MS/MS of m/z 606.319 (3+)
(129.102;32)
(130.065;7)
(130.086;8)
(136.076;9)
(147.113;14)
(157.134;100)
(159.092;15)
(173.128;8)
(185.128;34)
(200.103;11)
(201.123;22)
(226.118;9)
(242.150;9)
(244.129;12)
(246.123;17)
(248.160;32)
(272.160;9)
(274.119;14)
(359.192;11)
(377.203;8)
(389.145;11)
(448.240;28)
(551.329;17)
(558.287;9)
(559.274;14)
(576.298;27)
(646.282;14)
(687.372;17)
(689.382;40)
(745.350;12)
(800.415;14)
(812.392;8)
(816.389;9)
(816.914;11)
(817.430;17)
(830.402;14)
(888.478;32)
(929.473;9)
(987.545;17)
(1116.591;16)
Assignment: ALSWDKEVAQLQAETK
Est. probability: 99%
Close rivals: none
Mods: none; Elemental formula: C80H129N21O27; Monoisotopic mass: 1815.9367 Da; Cleavages seen: 11 of 15; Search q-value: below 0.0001; Organism: Dicentrarchus labrax; Order not fixed by the main ion series: A1-L2, W4-K6, A9-Q10
Fragment matches: y1-H2O at 129.102, y1-NH3 at 130.086, y1 at 147.113, a2 at 157.134, immonium W at 159.092, internal LS-CO at 173.128, b2 at 185.128, internal AQ at 200.103, internal LS at 201.123, internal QL at 242.150, internal DK at 244.129, internal SW-CO at 246.123, y2 at 248.160, b3 at 272.160, internal SW at 274.119, y3-H2O at 359.192, y3 at 377.203, internal SWD at 389.145, y4 at 448.240, y5-H2O at 558.287, y5-NH3 at 559.274, y5 at 576.298, y6 at 689.382, y7-NH3 at 800.415, b7-H2O at 812.392, y14++ at 816.914, b7 at 830.402, y8 at 888.478, b8 at 929.473, y9 at 987.545, y10 at 1116.591

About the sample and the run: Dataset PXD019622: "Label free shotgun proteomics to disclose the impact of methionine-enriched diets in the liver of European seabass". The material is from Dicentrarchus labrax. Proteolytic enzyme: trypsin. Instrument: Q Exactive.